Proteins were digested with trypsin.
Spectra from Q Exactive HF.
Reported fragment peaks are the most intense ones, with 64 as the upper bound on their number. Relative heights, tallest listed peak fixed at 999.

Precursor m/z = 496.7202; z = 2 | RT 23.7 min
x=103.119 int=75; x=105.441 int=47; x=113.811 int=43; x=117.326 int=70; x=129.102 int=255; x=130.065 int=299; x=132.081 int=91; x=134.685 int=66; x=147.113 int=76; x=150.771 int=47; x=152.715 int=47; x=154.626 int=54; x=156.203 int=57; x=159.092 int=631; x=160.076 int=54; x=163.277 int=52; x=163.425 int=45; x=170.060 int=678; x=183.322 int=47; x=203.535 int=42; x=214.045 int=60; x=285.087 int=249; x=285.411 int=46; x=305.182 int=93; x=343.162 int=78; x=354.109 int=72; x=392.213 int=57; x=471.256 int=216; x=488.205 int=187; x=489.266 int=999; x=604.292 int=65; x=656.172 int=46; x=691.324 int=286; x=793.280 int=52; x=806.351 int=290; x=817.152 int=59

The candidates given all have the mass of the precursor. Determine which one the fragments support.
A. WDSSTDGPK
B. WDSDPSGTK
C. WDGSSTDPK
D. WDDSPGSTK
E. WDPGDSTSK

Choose B, WDSDPSGTK.

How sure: confident
Peak identities:
489.27  y5
159.09  immonium W
806.35  y8
691.32  y7
129.10  y1-H2O
471.26  y5-H2O
488.21  p-NH3++
305.18  y3
343.16  internal PSGT
147.11  y1
604.29  y6
392.21  y4